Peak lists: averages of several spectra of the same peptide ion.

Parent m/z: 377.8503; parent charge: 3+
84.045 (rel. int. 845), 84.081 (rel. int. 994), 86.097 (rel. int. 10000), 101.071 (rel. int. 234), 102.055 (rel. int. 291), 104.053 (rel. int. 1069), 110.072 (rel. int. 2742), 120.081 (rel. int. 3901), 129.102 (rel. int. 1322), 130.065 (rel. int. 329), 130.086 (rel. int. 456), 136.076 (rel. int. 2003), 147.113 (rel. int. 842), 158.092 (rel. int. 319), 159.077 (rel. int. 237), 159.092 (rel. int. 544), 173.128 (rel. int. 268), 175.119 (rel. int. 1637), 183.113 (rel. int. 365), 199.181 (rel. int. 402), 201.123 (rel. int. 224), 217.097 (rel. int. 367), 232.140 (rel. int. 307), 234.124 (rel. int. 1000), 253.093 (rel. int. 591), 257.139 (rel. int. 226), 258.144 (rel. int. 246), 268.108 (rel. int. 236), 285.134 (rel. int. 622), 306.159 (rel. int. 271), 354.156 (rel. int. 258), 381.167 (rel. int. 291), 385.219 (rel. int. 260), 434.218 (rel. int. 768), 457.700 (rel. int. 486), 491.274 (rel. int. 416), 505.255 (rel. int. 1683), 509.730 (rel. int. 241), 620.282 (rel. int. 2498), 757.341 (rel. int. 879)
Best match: INFHDAGAMR
Certainty: 99%
Mods: none
Chemical formula: C48H74N16O14S
Share of listed intensity explained: 67%
Cleavages seen: 7 of 9
Species: Escherichia coli
Stretches of unproven order: N2-F3, G7-A8
Fragment matches: 175.119 y1, 306.159 y2, 434.218 y4, 505.255 y5, 620.282 y6, 757.341 y7, 509.730 y9^2, 158.092 y1-17, 253.093 HD internal, 257.139 FH-28 internal, 285.134 FH internal, 86.097 Imm-L/I, 104.053 Imm-M, 110.072 Imm-H, 120.081 Imm-F

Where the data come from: This sample is of Escherichia coli origin. Fragmentation was carried out by HCD.